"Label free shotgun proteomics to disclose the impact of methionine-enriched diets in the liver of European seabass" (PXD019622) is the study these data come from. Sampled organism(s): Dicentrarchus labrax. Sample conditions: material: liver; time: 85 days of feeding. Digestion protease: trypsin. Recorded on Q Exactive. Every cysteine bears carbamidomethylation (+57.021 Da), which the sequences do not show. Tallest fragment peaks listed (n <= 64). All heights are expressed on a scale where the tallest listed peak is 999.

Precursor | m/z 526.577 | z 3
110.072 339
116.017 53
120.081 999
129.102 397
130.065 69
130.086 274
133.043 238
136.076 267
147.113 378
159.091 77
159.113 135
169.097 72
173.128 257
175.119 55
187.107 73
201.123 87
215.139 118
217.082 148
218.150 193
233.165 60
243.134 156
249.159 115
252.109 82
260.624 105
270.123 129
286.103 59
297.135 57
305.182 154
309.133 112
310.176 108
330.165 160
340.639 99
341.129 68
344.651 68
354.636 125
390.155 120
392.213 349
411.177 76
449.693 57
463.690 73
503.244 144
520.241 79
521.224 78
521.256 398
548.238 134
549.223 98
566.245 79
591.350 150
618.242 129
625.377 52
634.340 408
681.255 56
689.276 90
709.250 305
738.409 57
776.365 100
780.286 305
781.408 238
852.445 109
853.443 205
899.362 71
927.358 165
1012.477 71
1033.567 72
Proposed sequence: QWNHCAFLESSAK
How sure: 99%
Other possibilities: nothing close
Elemental formula: C69H100N20O21S
Explained intensity: 69%
Backbone bonds with an ion: 9 of 12
Protein: Ras-related protein Rap-1b (RAP1B, E6ZF63)
Taxon: Dicentrarchus labrax
Fragment ions: 147.11 is y1, 218.15 is y2, 305.18 is y3, 392.21 is y4, 521.26 is y5, 634.34 is y6, 781.41 is y7, 852.45 is y8, 1012.48 is y9, 566.25 is b4, 129.10 is y1-H2O, 130.09 is y1-NH3, 201.12 is y2-NH3, 503.24 is y5-H2O, 297.14 is b2-H2O, 411.18 is b3-H2O, 548.24 is b4-H2O, 549.22 is b4-NH3, 709.25 is b5-NH3, 354.64 is b5-H2O++, 780.29 is b6-NH3, 390.16 is b6-H2O++, 927.36 is b7-NH3, 463.69 is b7-H2O++, 215.14 is int(LE-CO), 217.08 is int(ES), 243.13 is int(LE), 252.11 is int(NH), 330.17 is int(LES), 110.07 is immonium H, 120.08 is immonium F, 133.04 is immonium C(cam), 159.09 is immonium W